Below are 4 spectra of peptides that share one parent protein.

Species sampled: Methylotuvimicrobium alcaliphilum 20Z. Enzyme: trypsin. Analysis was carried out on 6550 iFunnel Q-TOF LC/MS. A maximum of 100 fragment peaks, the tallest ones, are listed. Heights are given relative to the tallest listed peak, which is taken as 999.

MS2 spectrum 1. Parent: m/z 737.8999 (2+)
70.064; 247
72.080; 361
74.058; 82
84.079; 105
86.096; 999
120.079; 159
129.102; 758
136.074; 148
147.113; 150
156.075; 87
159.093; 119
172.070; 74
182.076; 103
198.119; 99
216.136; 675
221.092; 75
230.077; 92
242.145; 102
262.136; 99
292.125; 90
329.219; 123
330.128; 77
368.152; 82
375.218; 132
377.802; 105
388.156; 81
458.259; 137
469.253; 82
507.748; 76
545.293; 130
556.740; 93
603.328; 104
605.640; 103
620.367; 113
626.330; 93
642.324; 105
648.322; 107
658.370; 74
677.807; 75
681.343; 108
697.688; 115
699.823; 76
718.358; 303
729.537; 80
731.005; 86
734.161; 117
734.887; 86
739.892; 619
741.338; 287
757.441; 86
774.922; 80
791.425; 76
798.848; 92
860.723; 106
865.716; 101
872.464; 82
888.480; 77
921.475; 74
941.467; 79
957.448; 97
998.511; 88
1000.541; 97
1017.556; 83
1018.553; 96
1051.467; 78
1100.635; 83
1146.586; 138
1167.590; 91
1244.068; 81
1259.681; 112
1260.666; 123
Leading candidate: SKLESLVDDLIDK [confident]
Fragment ions: {"72.080": "imm(V)", "84.079": "imm(K-NH3)", "86.096": "imm(L/I)", "129.102": "y1-H2O", "147.113": "y1", "216.136": "b2", "262.136": "y2", "329.219": "b3", "330.128": "int VDD", "375.218": "y3", "458.259": "b4", "545.293": "b5", "603.328": "y5", "658.370": "b6", "718.358": "y6", "757.441": "b7", "872.464": "b8", "1017.556": "y9", "1018.553": "y9 M+1", "1146.586": "y10", "1259.681": "y11"}

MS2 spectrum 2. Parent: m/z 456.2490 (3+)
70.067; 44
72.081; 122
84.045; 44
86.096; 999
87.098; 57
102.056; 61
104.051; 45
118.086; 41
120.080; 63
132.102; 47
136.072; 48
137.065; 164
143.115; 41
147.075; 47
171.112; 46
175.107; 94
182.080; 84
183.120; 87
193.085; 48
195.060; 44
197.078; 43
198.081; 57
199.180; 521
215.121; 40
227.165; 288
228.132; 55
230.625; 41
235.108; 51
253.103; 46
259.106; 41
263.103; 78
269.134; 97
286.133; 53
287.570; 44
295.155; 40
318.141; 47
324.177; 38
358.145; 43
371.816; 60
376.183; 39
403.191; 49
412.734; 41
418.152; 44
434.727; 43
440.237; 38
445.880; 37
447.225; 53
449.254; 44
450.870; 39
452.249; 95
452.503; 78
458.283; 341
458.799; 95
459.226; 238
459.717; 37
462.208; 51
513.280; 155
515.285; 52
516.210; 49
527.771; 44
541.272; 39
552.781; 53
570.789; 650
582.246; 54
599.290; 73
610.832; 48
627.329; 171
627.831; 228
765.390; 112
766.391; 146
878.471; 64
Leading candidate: IIDFLADEFKR [confident]
Fragment ions: {"84.045": "imm(E-H2O)", "86.096": "imm(L/I)", "87.098": "imm(L/I) M+1", "102.056": "imm(E)", "120.080": "imm(F)", "199.180": "a2", "447.225": "int DFLA", "513.280": "y8^2", "570.789": "y9^2", "627.329": "y10^2", "627.831": "y10^2 M+1", "765.390": "y6", "878.471": "y7"}

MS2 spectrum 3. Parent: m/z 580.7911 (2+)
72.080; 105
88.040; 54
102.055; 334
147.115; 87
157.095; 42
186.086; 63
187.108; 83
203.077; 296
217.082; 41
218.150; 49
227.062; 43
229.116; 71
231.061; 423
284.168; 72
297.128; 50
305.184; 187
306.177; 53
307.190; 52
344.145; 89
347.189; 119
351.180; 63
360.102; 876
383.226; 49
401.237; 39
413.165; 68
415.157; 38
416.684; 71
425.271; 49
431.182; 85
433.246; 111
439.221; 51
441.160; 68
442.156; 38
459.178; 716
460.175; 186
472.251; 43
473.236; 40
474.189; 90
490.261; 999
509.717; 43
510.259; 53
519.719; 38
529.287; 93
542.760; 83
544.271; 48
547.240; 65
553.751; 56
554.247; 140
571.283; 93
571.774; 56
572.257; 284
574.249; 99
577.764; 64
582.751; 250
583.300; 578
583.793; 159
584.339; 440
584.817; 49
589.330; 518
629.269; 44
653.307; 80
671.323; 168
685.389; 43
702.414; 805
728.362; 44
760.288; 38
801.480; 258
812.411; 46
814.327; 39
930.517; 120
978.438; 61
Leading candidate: DDEVLVGQSAK [confident]
Fragment ions: {"72.080": "imm(V)", "88.040": "a1", "102.055": "imm(E)", "147.115": "y1", "157.095": "int VG", "186.086": "int GQ", "218.150": "y2", "229.116": "int EV", "231.061": "b2", "305.184": "y3", "344.145": "int DEV", "360.102": "b3", "433.246": "y4", "441.160": "b4-H2O", "459.178": "b4", "472.251": "y5-H2O", "473.236": "y5-NH3", "490.261": "y5", "554.247": "b5-H2O", "572.257": "b5", "589.330": "y6", "653.307": "b6-H2O", "671.323": "b6", "685.389": "y7-NH3", "702.414": "y7", "801.480": "y8", "930.517": "y9"}

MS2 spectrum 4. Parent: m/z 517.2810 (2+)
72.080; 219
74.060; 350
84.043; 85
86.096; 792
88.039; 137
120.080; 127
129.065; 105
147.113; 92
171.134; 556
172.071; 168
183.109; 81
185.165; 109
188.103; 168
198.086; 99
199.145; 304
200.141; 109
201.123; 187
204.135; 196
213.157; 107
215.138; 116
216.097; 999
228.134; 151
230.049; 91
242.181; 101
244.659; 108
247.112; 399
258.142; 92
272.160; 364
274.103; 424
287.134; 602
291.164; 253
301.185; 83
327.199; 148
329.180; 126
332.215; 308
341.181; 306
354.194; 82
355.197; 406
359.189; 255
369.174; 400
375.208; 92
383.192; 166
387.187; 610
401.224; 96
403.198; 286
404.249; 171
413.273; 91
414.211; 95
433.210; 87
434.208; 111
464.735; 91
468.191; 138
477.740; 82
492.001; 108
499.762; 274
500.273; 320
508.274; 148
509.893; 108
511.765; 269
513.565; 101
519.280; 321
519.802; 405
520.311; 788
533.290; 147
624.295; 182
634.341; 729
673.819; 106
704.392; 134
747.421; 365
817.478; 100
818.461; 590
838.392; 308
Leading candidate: TNALTELSGK [probable]
Fragment ions: {"74.060": "a1", "84.043": "imm(E-H2O)", "86.096": "imm(L/I)", "147.113": "y1", "188.103": "a2", "198.086": "b2-H2O", "204.135": "y2", "216.097": "b2", "258.142": "y5-H2O^2", "287.134": "b3", "291.164": "y3", "383.192": "b4-NH3", "387.187": "int ELSG", "401.224": "y8-NH3^2", "404.249": "y4", "508.274": "prec-H2O^2", "533.290": "y5", "634.341": "y6", "747.421": "y7", "818.461": "y8"}

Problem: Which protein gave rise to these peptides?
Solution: Chaperone protein DnaK (dnaK, G4T2C5).

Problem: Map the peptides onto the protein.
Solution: DDEVLVGQSAK (45-55), IIDFLADEFKR (236-246), SKLESLVDDLIDK (303-315), TNALTELSGK (588-597).

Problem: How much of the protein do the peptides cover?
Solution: 45 of 644 residues covered (7%).